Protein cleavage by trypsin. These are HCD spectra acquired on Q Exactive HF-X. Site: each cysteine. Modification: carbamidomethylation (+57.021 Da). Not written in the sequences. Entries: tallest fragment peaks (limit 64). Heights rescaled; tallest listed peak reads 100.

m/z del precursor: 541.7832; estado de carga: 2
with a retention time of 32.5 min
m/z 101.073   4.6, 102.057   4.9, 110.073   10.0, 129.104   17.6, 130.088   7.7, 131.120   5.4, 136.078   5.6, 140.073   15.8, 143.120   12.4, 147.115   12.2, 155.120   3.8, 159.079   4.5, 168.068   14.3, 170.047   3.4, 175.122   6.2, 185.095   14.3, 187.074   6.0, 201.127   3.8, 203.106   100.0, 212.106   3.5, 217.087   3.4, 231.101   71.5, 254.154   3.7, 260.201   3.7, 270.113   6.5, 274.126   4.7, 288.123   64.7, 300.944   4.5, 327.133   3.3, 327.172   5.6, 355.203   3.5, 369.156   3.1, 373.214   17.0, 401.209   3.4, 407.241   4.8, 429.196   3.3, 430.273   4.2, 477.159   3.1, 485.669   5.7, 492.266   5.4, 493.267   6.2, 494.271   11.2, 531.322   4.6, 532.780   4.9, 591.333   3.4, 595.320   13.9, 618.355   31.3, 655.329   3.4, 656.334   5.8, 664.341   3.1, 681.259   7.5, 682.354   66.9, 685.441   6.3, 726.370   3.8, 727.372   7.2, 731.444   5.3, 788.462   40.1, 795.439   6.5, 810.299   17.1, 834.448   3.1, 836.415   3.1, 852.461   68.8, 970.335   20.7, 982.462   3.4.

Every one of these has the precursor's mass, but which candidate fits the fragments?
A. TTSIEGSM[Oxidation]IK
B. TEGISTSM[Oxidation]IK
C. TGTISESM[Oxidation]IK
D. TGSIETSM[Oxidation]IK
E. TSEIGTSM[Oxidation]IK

Final answer: B, TEGISTSM[Oxidation]IK. How many b and y ions match? 4 for A, 10 for B, 5 for C, 5 for D and 4 for E.

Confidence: firm, 99%
Explained peaks:
102.057: immonium E
129.104: y(1)-H2O
130.088: y(1)-NH3
147.115: y(1)
159.079: internal EG-CO
187.074: internal EG
201.127: internal IS
203.106: a(2)
231.101: b(2)
260.201: y(2)
270.113: b(3)-H2O
288.123: b(3)
373.214: a(4)
401.209: b(4)
407.241: y(3)
430.273: y(4)-CH4SO
494.271: y(4)
531.322: y(5)-CH4SO
532.780: prec-H2O(2+)
595.320: y(5)
618.355: y(6)-CH4SO
664.341: y(6)-H2O
682.354: y(6)
731.444: y(7)-CH4SO
788.462: y(8)-CH4SO
795.439: y(7)
834.448: y(8)-H2O
852.461: y(8)